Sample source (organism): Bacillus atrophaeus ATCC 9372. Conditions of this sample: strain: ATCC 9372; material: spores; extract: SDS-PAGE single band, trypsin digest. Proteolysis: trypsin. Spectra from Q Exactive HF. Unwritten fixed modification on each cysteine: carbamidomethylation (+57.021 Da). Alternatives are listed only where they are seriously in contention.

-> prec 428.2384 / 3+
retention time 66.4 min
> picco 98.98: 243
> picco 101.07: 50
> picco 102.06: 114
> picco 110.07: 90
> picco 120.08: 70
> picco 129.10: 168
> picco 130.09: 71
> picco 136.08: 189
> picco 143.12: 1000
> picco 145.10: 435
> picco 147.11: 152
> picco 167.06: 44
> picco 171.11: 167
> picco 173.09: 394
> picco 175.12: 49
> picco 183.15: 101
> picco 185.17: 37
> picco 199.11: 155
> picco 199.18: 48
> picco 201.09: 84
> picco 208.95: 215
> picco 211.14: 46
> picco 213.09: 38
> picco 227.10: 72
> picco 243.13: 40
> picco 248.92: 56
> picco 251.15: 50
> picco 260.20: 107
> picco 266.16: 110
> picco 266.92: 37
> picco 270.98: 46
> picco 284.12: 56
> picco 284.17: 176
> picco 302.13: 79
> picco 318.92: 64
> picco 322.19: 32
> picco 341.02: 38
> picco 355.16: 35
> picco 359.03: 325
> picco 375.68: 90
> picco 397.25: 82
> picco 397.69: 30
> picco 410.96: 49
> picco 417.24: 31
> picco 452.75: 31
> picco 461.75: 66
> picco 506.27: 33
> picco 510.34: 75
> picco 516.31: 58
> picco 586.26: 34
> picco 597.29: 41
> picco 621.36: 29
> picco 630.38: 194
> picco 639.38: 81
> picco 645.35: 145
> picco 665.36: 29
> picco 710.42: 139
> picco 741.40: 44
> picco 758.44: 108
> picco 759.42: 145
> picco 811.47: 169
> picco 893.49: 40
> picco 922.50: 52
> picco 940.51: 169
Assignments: 143.12 = a2 | 284.17 = y2 | 940.51 = y8 | 811.47 = y7 | 129.10 = y1-H2O | 171.11 = b2 | 147.11 = y1 | 710.42 = y6 | 102.06 = immonium E | 266.16 = y2-H2O | 110.07 = immonium H | 397.25 = y3 | 639.38 = y5 | 302.13 = int(TAE) | 510.34 = y4 | 130.09 = y1-NH3 | 461.75 = y8-H2O 2+ | 284.12 = int(TAE-H2O) | 922.50 = y8-H2O | 506.27 = y9 2+ | 621.36 = y5-H2O
Likeliest peptide: GITAETAELLHK, probability 99%
Mods: none
Theoretical neutral mass: 1281.6929 Da
Precursor error: +0.4 ppm
Intensity explained: 42%
Bond coverage: 10 of 11
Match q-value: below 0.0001
Protein: DUF948 domain-containing protein (BATR1942_12700, A0ABN3ZBT0)
Position in protein: 50-61
Residues whose order the peaks leave open: G1-I2